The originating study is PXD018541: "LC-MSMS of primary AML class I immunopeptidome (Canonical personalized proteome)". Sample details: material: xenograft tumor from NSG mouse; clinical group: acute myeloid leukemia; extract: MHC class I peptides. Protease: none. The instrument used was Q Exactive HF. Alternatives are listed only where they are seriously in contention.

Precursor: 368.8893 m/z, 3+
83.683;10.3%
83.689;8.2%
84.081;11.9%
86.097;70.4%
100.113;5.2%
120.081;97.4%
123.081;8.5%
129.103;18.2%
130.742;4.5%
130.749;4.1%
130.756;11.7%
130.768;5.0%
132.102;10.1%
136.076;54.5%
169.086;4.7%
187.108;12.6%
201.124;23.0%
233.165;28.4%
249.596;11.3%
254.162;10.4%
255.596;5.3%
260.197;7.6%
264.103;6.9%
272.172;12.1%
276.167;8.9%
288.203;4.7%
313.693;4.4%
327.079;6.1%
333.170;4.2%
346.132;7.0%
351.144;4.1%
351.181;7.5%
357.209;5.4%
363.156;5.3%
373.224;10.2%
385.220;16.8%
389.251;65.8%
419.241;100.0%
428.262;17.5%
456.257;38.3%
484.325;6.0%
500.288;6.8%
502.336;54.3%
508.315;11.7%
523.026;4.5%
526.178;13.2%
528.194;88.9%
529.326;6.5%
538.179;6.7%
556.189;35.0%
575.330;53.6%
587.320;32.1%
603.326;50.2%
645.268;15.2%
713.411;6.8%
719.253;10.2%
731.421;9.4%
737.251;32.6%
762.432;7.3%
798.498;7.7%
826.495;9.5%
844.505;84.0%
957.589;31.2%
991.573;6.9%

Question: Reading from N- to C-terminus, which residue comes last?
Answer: Leucine or isoleucine, L/I.

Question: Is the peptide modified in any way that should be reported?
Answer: Negative.

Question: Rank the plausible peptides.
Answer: IRDAFLTRL (0.99)

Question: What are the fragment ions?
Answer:
y1 132.102
y2 288.203
y3 389.251
y4 502.336
y8 991.573
b3 385.220
b4 456.257
b5 603.326
y4-H2O 484.325
a4 428.262
a5 575.330
immonium L/I 86.097
immonium F 120.081